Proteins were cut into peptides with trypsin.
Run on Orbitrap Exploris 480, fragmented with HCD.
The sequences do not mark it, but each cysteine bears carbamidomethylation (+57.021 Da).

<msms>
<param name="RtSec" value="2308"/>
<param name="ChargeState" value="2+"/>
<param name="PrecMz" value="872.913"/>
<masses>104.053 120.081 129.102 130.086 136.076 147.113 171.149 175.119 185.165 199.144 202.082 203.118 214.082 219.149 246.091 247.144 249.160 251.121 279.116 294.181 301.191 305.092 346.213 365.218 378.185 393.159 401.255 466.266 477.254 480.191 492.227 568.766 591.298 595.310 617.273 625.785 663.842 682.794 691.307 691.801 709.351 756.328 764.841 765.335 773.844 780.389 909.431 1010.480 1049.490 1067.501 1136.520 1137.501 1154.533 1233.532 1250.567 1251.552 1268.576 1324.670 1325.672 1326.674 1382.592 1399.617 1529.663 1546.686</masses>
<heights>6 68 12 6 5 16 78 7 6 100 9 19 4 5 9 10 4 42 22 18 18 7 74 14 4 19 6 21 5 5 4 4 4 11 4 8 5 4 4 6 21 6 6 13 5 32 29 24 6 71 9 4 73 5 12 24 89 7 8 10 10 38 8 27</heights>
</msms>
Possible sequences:
1. VVFMNSGTEANETAFK	0.99
Modifications: none | Elemental formula: C76H117N19O26S | Intensity explained: 90% | Backbone bonds with an ion: 14 of 15 | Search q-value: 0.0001 | Precursor neutral mass: 1743.811 Da | Residues the ladder does not order: none
Annotation: 199.14: b(2); 1268.58: y(12); 171.15: a(2); 346.21: b(3); 1154.53: y(11); 1067.50: y(10); 120.08: immonium F; 251.12: internal FM-28; 1399.62: y(13); 780.39: y(7); 909.43: y(8); 1546.69: y(14); 1010.48: y(9); 1251.55: y(12)-17; 279.12: internal FM; 709.35: y(6); 466.27: y(4); 393.16: internal FMN; 294.18: y(2); 147.11: y(1); 365.22: y(3); 765.34: y(14)-17(2+); 129.10: y(1)-18; 1250.57: y(12)-18; 595.31: y(5); 1382.59: y(13)-17; 247.14: internal VF; 1136.52: y(11)-18; 246.09: internal MN; 202.08: internal NS; 1529.66: y(14)-17; 625.79: y(12)-18(2+); 104.05: immonium M; 1049.49: y(10)-18; 130.09: y(1)-17; 764.84: y(14)-18(2+); 691.80: y(13)-17(2+); 773.84: y(14)(2+); 477.25: b(4); 480.19: internal FMNS; 219.15: internal VF-28; 492.23: internal VFMN; 1137.50: y(11)-17; 378.19: internal VFM; 591.30: b(5); 568.77: y(11)-18(2+); 691.31: y(13)-18(2+)